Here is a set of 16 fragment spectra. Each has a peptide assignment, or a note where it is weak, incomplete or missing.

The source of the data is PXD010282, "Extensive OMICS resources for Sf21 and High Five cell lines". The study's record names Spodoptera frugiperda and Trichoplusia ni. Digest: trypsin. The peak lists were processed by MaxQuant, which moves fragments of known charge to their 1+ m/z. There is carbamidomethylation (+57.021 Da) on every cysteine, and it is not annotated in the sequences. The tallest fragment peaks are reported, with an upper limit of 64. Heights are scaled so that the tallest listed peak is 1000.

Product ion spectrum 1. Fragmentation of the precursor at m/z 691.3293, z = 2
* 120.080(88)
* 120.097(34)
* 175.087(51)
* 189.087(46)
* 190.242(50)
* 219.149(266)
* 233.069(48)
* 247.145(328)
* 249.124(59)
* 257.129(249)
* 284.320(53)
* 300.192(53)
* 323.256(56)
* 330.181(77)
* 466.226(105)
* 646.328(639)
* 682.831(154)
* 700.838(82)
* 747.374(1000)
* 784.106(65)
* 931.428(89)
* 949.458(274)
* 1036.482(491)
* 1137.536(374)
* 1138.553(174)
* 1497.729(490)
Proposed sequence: FTPSM(ox)LFTFM(ox)K (confidence 0.50); else other (confidence 0.50)
Matched peaks: 120.080 (immonium F) | 249.124 (b2) | 466.226 (y7-H2O(2+)) | 931.428 (y7-H2O) | 949.458 (y7) | 1036.482 (y8)

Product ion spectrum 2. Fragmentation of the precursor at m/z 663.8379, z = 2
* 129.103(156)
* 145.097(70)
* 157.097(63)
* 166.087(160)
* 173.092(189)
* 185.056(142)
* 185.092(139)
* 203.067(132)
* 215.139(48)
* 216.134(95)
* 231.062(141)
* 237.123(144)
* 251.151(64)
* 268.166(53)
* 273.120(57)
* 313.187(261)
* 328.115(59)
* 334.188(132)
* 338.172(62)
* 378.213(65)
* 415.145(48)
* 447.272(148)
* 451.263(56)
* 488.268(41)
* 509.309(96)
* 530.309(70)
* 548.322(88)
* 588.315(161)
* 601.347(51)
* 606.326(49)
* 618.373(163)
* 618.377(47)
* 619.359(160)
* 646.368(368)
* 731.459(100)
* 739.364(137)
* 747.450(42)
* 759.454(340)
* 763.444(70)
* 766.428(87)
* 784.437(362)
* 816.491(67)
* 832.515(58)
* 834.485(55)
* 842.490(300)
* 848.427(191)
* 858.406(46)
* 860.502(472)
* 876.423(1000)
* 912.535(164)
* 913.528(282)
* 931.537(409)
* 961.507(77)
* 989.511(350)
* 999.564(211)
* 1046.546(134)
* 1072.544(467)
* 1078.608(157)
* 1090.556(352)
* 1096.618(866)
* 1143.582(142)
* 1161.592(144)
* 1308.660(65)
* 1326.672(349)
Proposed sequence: none found

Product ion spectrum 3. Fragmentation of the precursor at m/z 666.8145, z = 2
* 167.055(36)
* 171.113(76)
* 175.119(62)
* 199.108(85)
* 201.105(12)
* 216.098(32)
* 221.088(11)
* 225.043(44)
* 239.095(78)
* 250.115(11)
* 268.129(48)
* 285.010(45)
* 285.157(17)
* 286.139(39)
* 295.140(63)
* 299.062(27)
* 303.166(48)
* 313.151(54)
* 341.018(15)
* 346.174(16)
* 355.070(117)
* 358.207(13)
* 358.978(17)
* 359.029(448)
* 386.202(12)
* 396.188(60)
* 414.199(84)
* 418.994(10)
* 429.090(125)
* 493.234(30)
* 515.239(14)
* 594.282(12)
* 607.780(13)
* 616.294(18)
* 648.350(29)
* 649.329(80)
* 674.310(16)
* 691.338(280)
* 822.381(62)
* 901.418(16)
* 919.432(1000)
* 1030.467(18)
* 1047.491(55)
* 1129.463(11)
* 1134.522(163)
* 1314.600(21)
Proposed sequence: TNPQDQIM(ox)VDR (confidence 0.35); else other (confidence 0.65)
Matched peaks: 175.119 (y1) | 216.098 (b2) | 285.157 (a3) | 295.140 (b3-H2O) | 313.151 (b3) | 607.780 (y10-NH3(2+)) | 616.294 (y10(2+)) | 649.329 (y5)

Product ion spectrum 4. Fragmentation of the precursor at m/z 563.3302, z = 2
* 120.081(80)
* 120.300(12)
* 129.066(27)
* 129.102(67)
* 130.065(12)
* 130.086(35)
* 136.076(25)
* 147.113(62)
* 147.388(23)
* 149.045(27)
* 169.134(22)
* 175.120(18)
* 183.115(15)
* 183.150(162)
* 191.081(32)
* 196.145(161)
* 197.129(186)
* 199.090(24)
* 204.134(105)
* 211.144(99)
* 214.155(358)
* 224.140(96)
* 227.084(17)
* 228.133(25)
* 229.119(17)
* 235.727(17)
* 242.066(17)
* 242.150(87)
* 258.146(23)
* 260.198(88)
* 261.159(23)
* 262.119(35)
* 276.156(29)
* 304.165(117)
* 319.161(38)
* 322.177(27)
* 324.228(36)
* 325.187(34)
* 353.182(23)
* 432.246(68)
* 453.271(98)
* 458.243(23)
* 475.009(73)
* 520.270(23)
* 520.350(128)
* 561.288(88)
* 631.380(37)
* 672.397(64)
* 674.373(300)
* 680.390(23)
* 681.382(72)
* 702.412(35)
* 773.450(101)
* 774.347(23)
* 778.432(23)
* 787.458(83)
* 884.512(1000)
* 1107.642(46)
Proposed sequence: no confident match

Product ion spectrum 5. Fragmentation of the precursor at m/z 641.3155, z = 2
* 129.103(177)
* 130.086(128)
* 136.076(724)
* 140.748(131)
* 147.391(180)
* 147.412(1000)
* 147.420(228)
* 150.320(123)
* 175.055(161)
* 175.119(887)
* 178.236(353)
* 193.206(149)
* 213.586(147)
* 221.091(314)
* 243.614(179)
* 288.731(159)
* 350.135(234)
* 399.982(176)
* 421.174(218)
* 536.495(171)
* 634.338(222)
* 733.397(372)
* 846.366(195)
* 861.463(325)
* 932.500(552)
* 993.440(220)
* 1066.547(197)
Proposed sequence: no confident match

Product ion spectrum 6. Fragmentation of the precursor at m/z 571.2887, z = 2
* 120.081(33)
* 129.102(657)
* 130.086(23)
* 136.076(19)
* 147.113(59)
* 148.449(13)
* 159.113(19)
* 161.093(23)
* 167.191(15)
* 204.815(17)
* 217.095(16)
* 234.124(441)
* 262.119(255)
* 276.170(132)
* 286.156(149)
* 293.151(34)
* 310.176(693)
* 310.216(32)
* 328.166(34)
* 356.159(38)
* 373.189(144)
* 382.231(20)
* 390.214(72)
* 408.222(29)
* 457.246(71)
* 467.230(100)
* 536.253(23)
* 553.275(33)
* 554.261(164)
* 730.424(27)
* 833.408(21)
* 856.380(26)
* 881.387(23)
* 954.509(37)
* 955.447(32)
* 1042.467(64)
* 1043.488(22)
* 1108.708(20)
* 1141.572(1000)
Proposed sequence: not identified

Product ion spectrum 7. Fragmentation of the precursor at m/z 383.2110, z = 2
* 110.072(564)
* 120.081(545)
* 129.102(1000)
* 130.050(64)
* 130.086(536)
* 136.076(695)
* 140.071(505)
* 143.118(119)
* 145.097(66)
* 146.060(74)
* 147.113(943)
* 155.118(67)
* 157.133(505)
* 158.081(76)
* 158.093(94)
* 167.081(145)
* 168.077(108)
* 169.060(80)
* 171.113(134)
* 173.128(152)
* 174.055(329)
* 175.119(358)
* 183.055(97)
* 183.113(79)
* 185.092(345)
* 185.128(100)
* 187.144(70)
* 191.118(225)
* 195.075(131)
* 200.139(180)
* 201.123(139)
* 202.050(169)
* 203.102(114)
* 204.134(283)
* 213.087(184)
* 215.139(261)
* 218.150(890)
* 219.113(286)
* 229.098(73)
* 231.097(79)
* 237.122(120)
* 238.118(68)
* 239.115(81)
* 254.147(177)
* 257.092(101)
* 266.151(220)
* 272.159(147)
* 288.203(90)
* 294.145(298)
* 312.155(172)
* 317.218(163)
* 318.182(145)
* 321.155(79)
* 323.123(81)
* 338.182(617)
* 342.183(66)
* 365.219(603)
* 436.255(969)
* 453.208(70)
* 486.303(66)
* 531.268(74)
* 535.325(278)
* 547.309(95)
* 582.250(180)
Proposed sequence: ETVAFAK (confidence 0.90)
Matched peaks: 120.081 (immonium F) | 129.102 (y1-H2O) | 130.086 (y1-NH3) | 147.113 (y1) | 200.139 (y2-H2O) | 201.123 (y2-NH3) | 203.102 (a2) | 213.087 (b2-H2O) | 218.150 (y2) | 231.097 (b2) | 272.159 (internal-TVA) | 312.155 (b3-H2O) | 318.182 (internal-VAF) | 365.219 (y3) | 436.255 (y4) | 535.325 (y5)

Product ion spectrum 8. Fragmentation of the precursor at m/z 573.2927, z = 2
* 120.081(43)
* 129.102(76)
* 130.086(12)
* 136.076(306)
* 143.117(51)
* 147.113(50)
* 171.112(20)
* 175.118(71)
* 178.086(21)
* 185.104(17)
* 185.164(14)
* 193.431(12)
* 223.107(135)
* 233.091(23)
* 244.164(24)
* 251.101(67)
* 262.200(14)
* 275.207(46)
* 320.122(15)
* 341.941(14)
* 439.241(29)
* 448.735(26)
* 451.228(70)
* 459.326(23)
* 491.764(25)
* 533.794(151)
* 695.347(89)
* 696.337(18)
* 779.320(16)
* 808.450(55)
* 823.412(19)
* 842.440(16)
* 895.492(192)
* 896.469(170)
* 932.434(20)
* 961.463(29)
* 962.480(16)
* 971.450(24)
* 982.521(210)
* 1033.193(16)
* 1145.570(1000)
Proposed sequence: none found

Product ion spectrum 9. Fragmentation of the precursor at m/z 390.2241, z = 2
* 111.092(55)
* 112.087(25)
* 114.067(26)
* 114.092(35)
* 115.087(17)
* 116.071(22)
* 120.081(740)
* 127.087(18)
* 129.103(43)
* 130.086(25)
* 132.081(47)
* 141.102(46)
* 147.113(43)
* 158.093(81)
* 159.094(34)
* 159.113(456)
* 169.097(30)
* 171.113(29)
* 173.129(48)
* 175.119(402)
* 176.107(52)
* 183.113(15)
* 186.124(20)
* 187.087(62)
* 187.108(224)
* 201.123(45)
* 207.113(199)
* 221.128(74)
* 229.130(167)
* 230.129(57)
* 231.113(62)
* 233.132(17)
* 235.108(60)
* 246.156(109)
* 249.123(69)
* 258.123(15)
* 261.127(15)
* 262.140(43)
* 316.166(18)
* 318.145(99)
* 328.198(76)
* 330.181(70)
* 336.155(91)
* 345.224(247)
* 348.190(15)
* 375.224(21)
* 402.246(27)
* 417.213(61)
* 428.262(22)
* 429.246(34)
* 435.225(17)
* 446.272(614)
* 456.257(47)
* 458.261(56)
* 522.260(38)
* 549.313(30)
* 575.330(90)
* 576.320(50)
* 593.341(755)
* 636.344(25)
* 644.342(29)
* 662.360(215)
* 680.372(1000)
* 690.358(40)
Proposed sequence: VSFTVAR (confidence 0.95)
Matched peaks: 112.087 (immonium R-NH3) | 120.081 (immonium F) | 158.093 (y1-NH3) | 159.113 (a2) | 169.097 (b2-H2O) | 171.113 (internal-VA) | 173.129 (internal-TV-CO) | 175.119 (y1) | 183.113 (internal-TV-H2O) | 187.108 (b2) | 201.123 (internal-TV) | 207.113 (internal-SF-CO) | 221.128 (internal-FT-CO) | 229.130 (y2-NH3) | 231.113 (internal-FT-H2O) | 235.108 (internal-SF) | 246.156 (y2) | 249.123 (internal-FT) | 316.166 (b3-H2O) | 318.145 (internal-SFT-H2O) | 328.198 (y3-NH3) | 330.181 (internal-FTV-H2O) | 336.155 (internal-SFT) | 345.224 (y3) | 348.190 (internal-FTV) | 417.213 (b4-H2O) | 428.262 (y4-H2O) | 429.246 (y4-NH3) | 435.225 (b4) | 446.272 (y4) | 575.330 (y5-H2O) | 576.320 (y5-NH3) | 593.341 (y5) | 662.360 (y6-H2O) | 680.372 (y6)

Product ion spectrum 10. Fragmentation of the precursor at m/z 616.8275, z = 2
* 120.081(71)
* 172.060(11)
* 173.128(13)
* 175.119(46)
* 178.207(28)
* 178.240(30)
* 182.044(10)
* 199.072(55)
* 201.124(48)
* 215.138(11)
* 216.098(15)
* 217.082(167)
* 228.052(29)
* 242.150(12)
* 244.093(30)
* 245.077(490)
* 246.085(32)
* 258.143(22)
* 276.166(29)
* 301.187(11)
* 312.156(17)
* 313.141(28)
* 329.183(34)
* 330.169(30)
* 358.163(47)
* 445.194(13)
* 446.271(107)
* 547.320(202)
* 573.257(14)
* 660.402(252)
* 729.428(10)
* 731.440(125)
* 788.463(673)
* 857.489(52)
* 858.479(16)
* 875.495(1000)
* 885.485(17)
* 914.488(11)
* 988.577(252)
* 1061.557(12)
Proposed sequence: no confident match

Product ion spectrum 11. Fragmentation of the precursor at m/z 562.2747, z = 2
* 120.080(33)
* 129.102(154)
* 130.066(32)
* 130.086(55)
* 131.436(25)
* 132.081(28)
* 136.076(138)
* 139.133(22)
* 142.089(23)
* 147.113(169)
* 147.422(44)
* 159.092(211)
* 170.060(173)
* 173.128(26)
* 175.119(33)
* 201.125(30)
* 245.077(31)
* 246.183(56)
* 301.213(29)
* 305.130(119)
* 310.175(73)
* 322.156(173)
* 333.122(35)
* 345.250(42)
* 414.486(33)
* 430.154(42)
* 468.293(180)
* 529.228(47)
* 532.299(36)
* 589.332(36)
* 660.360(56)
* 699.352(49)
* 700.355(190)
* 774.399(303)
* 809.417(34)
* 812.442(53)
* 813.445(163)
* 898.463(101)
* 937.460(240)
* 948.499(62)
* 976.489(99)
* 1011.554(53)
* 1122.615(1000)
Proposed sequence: WYNADEVVK (confidence 0.98)
Matched peaks: 129.102 (y1-H2O) | 130.086 (y1-NH3) | 136.076 (immonium Y) | 147.113 (y1) | 159.092 (immonium W) | 246.183 (y2) | 322.156 (a2) | 345.250 (y3) | 430.154 (internal-NADE) | 660.360 (y6) | 774.399 (y7) | 937.460 (y8)

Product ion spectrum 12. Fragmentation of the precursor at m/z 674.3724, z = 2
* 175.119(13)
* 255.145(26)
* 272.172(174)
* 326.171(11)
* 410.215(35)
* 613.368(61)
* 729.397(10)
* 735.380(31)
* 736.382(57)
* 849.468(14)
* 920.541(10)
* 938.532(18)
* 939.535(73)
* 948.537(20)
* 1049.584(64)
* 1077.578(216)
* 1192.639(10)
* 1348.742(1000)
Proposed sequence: none found

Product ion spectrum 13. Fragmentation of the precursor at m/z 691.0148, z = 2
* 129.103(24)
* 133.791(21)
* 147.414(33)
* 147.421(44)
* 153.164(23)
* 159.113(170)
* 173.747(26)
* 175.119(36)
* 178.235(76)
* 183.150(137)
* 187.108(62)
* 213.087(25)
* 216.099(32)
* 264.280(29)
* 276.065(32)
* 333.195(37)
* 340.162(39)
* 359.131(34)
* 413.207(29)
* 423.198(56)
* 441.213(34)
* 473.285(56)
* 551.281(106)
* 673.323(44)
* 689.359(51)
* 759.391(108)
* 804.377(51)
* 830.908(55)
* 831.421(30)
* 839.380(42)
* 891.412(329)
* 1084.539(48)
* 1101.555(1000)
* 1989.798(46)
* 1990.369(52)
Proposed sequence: no peptide assigned

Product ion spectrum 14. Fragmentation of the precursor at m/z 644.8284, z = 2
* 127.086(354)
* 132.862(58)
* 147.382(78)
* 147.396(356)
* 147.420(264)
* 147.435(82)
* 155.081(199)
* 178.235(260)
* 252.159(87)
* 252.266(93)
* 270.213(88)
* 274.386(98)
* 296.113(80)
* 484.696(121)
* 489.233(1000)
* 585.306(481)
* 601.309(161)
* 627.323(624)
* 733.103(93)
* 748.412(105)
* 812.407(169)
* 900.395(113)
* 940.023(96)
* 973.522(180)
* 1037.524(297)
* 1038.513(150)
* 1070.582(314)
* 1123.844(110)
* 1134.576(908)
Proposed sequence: GPGSEADKASKNK (confidence 0.40); else GPPPGAPPQM(ox)APR (confidence 0.10); else other (confidence 0.50)
Matched peaks for the leading candidate: 127.086 (a2) | 155.081 (b2) | 900.395 (b10) | 1134.576 (y11)

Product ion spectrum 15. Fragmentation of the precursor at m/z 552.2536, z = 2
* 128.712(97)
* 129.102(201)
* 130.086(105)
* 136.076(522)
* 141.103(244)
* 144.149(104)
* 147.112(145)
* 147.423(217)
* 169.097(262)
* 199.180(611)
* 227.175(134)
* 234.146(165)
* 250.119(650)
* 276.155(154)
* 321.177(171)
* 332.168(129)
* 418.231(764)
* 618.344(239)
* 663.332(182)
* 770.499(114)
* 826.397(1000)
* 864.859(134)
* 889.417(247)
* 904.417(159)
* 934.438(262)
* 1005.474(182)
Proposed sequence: NYYNDLSSK (confidence 0.90)
Matched peaks: 129.102 (y1-H2O) | 130.086 (y1-NH3) | 136.076 (immonium Y) | 147.112 (y1) | 234.146 (y2) | 250.119 (a2) | 321.177 (y3) | 332.168 (y6(2+)) | 663.332 (y6) | 826.397 (y7)

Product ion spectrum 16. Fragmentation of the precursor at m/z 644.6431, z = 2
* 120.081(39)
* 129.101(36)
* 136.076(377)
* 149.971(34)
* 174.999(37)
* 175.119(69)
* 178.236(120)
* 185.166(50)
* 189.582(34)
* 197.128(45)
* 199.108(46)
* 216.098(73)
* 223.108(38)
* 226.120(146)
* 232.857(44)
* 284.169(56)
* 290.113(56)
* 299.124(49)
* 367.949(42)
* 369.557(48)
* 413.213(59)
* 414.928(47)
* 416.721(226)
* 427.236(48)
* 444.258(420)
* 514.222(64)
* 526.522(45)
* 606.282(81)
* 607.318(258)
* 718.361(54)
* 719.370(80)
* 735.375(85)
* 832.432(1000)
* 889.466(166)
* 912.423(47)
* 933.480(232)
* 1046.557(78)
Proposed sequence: no reliable match